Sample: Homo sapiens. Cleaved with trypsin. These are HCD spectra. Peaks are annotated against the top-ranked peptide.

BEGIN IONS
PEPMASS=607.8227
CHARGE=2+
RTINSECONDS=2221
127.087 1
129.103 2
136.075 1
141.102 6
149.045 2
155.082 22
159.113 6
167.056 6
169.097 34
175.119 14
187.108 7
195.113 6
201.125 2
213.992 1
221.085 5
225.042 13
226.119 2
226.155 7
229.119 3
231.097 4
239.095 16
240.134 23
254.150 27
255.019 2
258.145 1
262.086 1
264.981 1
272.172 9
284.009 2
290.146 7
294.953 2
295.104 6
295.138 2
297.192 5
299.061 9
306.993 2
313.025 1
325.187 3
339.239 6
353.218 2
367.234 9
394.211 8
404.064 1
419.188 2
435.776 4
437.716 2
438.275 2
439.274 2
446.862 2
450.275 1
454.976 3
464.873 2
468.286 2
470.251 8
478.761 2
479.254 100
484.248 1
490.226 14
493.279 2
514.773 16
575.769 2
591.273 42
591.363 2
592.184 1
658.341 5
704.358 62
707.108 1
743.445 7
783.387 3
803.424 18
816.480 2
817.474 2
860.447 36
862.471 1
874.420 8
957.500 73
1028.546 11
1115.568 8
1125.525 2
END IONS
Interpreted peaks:
m/z 175.119: y1 +R
m/z 290.146: y2 +D
m/z 419.188: y3 +Q[Deamidated]
m/z 490.226: y4 +A
m/z 591.273: y5 +T
m/z 704.358: y6 +L
m/z 803.424: y7 +V
m/z 860.447: y8 +G
m/z 957.500: y9 +P
m/z 479.254: y9++
m/z 1028.546: y10 +A
m/z 514.773: y10++
m/z 1115.568: y11 +S
m/z 187.108: b2 +VS
m/z 258.145: b3 +A
m/z 470.251: y9-H2O++
m/z 169.097: b2-H2O
m/z 240.134: b3-H2O
m/z 394.211: b5-H2O
m/z 493.279: b6-H2O
m/z 159.113: a2
m/z 127.087: int(PG-CO)
m/z 155.082: int(PG)
m/z 226.119: int(APG)
m/z 254.150: int(PGV)
m/z 325.187: int(APGV)
m/z 367.234: int(PGVL)
Proposed peptides:
  VSAPGVLTAQ[Deamidated]DR (secure)
Molecular formula: C51H87N15O19; Calculated monoisotopic mass: 1213.6303 Da; Cleavages seen: 11 of 11; Source protein: 182 kDa tankyrase-1-binding protein (TNKS1BP1, Q9C0C2); Residues: 812-823; Protein's organism: Homo sapiens; Stretches of unproven order: none